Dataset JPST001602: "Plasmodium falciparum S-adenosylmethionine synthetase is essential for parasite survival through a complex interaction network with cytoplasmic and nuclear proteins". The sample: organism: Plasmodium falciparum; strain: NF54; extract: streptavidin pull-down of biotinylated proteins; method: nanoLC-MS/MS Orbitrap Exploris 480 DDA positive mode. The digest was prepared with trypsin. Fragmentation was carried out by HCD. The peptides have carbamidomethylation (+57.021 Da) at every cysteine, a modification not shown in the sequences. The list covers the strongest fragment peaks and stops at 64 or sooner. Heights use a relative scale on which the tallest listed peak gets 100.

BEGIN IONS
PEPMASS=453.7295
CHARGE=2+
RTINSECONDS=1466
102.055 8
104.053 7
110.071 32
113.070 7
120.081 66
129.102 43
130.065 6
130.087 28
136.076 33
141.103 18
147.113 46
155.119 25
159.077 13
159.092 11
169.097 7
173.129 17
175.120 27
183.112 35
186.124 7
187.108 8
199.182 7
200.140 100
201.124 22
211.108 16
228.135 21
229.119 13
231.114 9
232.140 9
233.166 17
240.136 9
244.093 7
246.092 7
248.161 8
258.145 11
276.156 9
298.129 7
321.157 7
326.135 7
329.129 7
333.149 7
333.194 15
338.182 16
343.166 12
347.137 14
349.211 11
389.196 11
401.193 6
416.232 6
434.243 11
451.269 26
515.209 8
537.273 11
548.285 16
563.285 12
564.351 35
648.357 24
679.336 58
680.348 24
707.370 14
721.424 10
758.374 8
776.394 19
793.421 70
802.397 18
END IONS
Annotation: 147.113 y1, 333.194 y2, 434.243 y3, 548.285 y4, 679.336 y5, 228.135 b2, 129.102 y1-18, 130.087 y1-17, 416.232 y3-18, 211.108 b2-17, 200.140 a2, 104.053 M immonium, 159.092 W immonium
Sequences that fit:
- NIMNTWK: 98%
Monoisotopic mass: 905.4429 Da; Precursor error: +1.7 ppm; Share of listed intensity explained: 32%; Backbone bonds with an ion: 5 of 6; Residues the ladder does not order: N1-I2
Probable co-eluting peptide: INDILYR/2 at m/z 453.76, with 175.120 y1, 338.182 y2, 343.166 b3, 451.269 y3, 564.351 y4, 793.421 y6